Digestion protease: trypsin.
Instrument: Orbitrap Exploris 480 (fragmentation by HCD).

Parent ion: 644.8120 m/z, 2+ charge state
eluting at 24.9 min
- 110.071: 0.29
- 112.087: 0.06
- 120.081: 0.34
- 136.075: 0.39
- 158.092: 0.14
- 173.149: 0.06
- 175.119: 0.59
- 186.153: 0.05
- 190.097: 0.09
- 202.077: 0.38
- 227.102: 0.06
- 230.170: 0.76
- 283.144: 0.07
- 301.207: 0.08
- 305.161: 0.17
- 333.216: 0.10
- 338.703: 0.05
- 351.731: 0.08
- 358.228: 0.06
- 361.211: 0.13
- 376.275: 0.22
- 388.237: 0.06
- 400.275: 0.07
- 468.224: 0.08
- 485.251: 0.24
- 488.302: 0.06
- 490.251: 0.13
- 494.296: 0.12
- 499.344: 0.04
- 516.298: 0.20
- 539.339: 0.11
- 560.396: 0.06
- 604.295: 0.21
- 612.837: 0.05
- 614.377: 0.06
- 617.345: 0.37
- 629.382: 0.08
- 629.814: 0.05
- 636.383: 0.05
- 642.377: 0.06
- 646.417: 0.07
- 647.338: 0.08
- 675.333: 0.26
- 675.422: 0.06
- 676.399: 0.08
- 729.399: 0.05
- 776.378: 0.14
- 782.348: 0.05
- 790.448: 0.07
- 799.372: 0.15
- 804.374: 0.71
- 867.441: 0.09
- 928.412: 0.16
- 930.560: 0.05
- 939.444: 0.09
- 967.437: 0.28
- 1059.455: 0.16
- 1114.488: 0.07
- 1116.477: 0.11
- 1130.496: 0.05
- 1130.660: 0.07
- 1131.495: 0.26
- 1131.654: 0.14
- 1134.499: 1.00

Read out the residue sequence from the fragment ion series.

Charge 2+ and m/z 644.8120 put the neutral mass of the precursor at 1287.609 Da.

y series, C-terminal residue first, counted from water plus a proton (19.018):
y1 175.119: +156.101 = R
y3 485.251: +310.132 = a mass that would fit F + Y
y(n) 799.372: +314.121 = a mass that would fit Q + W
y(n) 928.412: +129.040 = E
The last y ion falls 360.20 short of MH+, which corresponds to M with the terminal +229.16

b series, read from the N-terminus, starting from a proton (1.007):
b1 361.211: +360.204 = M with the terminal +229.16
b2 490.251: +129.040 = E
b3 604.295: +114.044 = N
b4 675.333: +71.038 = A
b5 804.374: +129.041 = E
b6 967.437: +163.063 = Y
Gap from the last b ion to MH+ - H2O: 303.17 = a mass that would fit F + R

From b 967.437, y 175.119 and the neutral mass: 147.07 = F

The matching sequence is [TMT6plex]-MENAEYFR, which has a calculated mass of 1287.612 Da.

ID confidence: confident, 99%
Annotation:
R-17 immonium 112.087
F immonium 120.081
Y immonium 136.075
y1-17 158.092
y1 175.119
whole tag 230.170
y2-17 305.161
a1 333.216
b1 361.211
y3-17 468.224
y3 485.251
b2 490.251
b3 604.295
a4 647.338
b4 675.333
a5 776.378
y6-17 782.348
y6 799.372
b5 804.374
y7 928.412
a6 939.444
b6 967.437